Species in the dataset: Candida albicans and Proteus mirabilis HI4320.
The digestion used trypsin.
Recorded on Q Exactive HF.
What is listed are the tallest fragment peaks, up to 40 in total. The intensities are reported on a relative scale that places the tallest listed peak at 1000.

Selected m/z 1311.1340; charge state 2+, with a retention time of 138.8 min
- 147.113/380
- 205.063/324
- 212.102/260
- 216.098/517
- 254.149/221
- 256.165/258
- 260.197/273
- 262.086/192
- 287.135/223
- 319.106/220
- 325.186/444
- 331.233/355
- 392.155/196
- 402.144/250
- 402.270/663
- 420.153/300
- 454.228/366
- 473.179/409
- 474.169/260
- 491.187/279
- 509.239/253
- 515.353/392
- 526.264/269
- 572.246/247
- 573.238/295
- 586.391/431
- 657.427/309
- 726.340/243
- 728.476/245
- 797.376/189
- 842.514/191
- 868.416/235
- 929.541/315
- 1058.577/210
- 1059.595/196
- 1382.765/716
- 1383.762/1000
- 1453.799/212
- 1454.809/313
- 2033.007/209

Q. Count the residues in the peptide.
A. The peptide has 27 residues.

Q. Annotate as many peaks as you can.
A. 147.113 y1; 260.197 y2; 331.233 y3; 402.270 y4; 515.353 y5; 586.391 y6; 657.427 y7; 842.514 y9; 929.541 y10; 1058.577 y11; 1382.765 y14; 1453.799 y15; 205.063 b2; 319.106 b3; 420.153 b4; 491.187 b5; 402.144 b4-H2O; 473.179 b5-H2O; 474.169 b5-NH3; 526.264 b6-CH4SO; 572.246 b6-H2O; 573.238 b6-NH3; 212.102 int(PN); 216.098 int(NT); 256.165 int(AAL); 262.086 int(M(+15.99)N); 287.135 int(NTA); 325.186 int(PNL); 454.228 int(PNLE); 1383.762 y14 M+1; 1454.809 y15 M+1

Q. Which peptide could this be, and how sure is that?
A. GM(+15.99)NTAVGDEGGYAPNLESNAAALAAIK
ID confidence: almost certain
Other possibilities: -

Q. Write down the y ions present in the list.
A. y1, y2, y3, y4, y5, y6, y7, y9, y10, y11, y14 and y15.

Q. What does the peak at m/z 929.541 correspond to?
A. Peak m/z 929.541 -> y10: the last 10 residues (SNAAALAAIK), charge 1+.